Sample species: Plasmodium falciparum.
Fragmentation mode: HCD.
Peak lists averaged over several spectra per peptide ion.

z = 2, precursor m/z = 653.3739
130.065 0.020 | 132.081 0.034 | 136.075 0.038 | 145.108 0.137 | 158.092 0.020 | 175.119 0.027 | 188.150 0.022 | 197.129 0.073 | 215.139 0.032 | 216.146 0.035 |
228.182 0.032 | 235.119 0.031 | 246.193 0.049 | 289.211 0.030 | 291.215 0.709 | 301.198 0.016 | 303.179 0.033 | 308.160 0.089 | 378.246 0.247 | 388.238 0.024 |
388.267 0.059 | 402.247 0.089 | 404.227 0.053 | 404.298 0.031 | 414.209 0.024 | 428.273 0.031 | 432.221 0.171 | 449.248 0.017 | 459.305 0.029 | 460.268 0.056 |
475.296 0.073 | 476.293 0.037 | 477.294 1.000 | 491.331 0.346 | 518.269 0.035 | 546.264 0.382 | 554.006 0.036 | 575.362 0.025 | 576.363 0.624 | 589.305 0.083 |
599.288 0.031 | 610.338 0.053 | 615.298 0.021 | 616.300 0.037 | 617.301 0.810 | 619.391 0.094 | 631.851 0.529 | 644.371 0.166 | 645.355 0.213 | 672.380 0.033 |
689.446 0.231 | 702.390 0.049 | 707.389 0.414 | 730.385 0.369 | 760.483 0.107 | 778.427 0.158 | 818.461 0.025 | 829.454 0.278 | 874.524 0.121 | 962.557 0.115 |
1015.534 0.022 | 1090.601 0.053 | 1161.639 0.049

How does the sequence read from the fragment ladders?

The precursor at m/z 653.3739, charge 2+, has a neutral mass of 1304.733 Da.

y series from the C-terminal end, starting value H2O + H+ (19.018):
y1 291.215: +272.197 = K(+144.10)
y2 477.294: +186.079 = W
y3 576.363: +99.069 = V
y4 689.446: +113.083 = L/I
y5 760.483: +71.037 = A
y6 874.524: +114.041 = N
y8 1090.601: +216.077 = a mass that would fit C + L/I, or D + T, or E + S
MH+ exceeds the last y ion by 215.14, corresponding to A with the terminal +144.10

b ions read from the N-terminal end; the starting point is a proton (1.007):
b1 216.146: +215.139 = A with the terminal +144.10
b2 303.179: +87.033 = S
b3 432.221: +129.042 = E
b4 546.264: +114.043 = N
b5 617.301: +71.037 = A
b6 730.385: +113.084 = L/I
b7 829.454: +99.069 = V
b8 1015.534: +186.080 = W
From the end of the b ladder to the whole peptide (MH+, less water): 272.20 = K(+144.10)

The matched peptide is [+144.1021]-ASENAIVWK[+144.1021], calculated mass 1304.733 Da. The steps do not tell L from I, so the letters chosen there are not shown by the ladders.

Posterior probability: 99%
Assigned peaks:
145.108,intact tag
188.150,a1
216.146,b1
291.215,y1
303.179,b2
404.227,a3
414.209,b3-H2O
432.221,b3
460.268,y2-NH3
477.294,y2
518.269,a4
546.264,b4
576.363,y3
589.305,a5
599.288,b5-H2O
617.301,b5
644.371,precursor-H2O^2
689.446,y4
702.390,a6
730.385,b6
760.483,y5
829.454,b7
874.524,y6
1015.534,b8
1090.601,y8